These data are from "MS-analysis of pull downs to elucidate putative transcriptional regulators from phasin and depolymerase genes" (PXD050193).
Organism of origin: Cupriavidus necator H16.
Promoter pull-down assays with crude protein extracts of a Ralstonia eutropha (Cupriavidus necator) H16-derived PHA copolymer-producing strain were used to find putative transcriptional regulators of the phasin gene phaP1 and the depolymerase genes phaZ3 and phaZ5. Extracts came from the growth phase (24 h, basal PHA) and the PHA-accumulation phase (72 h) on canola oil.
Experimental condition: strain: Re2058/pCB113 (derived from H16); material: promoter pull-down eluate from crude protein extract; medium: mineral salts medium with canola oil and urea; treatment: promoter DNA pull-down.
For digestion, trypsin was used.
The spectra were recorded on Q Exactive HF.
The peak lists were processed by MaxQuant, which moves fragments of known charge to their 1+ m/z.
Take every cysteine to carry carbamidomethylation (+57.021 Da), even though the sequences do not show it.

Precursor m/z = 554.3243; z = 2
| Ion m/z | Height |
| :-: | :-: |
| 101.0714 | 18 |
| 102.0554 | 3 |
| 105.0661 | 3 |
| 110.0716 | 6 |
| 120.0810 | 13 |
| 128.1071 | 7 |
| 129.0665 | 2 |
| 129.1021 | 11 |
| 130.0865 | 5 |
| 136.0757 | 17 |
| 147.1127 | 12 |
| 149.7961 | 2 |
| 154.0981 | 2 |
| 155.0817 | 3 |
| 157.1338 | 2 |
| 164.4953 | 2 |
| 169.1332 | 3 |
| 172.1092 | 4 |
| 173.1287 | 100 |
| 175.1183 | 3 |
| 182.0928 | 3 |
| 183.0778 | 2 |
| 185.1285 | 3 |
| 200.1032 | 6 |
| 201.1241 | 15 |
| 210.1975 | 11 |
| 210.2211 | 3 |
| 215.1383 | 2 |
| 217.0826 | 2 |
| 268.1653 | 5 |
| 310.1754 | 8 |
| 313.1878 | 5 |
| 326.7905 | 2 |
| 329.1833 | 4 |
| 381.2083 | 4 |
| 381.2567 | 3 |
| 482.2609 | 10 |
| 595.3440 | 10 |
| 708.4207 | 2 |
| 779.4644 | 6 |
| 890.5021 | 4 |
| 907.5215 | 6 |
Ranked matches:
1. SIQAILTAYK (confidence 0.99)
PTMs: none | Mass error: +0.4 ppm | Matched intensity: 76% | Protein match: Protein HflK (hflC2, Q0K969) | Species: Cupriavidus necator | Measured neutral mass: 1106.634 Da
Fragment ions: {"y_1": 147.1127, "y_2": 310.1754, "y_3": 381.2083, "y_4": 482.2609, "y_5": 595.3440, "y_6": 708.4207, "y_7": 779.4644, "y_8": 907.5215, "b_2": 201.1241, "b_3": 329.1833, "y_1-H2O": 129.1021, "y_1-NH3": 130.0865, "y_8-NH3": 890.5021, "a_2": 173.1287, "int. AI-CO": 157.1338, "int. QA-CO": 172.1092, "int. AI": 185.1285, "int. QA": 200.1032, "int. LT": 215.1383, "int. IQA": 313.1878, "Imm-Q": 101.0714, "Imm-Y": 136.0757}